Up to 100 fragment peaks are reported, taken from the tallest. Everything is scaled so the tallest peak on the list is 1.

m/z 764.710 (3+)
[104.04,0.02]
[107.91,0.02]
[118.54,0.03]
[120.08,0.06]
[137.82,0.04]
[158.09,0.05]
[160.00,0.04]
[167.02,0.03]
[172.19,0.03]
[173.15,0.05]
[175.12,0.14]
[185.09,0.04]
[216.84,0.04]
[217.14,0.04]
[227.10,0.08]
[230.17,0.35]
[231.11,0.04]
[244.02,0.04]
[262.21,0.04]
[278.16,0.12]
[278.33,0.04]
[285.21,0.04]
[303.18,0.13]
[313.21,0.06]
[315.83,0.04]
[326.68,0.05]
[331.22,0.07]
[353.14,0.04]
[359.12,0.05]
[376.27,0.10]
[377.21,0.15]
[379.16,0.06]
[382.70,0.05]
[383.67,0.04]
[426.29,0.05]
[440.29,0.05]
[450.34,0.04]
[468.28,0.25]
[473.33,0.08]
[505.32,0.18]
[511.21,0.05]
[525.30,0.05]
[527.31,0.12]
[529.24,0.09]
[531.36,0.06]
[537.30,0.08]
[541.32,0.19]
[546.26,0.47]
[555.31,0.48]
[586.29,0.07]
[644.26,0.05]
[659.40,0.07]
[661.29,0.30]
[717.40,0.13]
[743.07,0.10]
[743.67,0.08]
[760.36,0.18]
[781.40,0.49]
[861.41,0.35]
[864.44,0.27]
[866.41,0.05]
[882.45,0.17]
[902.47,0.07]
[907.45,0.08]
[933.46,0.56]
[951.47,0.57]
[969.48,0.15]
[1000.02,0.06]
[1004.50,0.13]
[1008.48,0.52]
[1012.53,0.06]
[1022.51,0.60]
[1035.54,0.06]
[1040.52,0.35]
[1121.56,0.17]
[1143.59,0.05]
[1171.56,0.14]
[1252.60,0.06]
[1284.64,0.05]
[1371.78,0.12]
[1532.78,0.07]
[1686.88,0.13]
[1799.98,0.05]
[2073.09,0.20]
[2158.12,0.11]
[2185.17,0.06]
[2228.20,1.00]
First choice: [TMT6plex]-THSPETSAMLFTVDNEAGR [99%]
Chemical formula: C94[13C]4H155N26[15N]O34S
Monoisotopic mass: 2291.1055 Da
Share of listed intensity explained: 59%
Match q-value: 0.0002
Fragment assignments: immonium F at 120.08, y1-NH3 at 158.09, y1 at 175.12, SP internal at 185.09, PE internal at 227.10, cleaved tag at 230.17, b3++ at 278.16, y3 at 303.18, b4++ at 326.68, b1 at 331.22, DNE internal at 359.12, a2 at 440.29, b2 at 468.28, a3 at 527.31, y5-NH3 at 529.24, b3-H2O at 537.30, y5 at 546.26, b3 at 555.31, b9++ at 586.29, y6-NH3 at 644.26, y6 at 661.29, y7 at 760.36, b5 at 781.40, y8 at 861.41, b6-H2O at 864.44, b6 at 882.45, b7-H2O at 951.47, b7 at 969.48, y9 at 1008.48, a8 at 1012.53, b8-H2O at 1022.51, b8 at 1040.52, y10 at 1121.56, b9 at 1171.56, y11 at 1252.60, b10 at 1284.64

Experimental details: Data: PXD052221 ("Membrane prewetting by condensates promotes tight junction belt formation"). Taxon: Canis lupus familiaris. Proteins were proteolysed with trypsin. The experiment used Orbitrap Fusion Lumos as its mass spectrometer.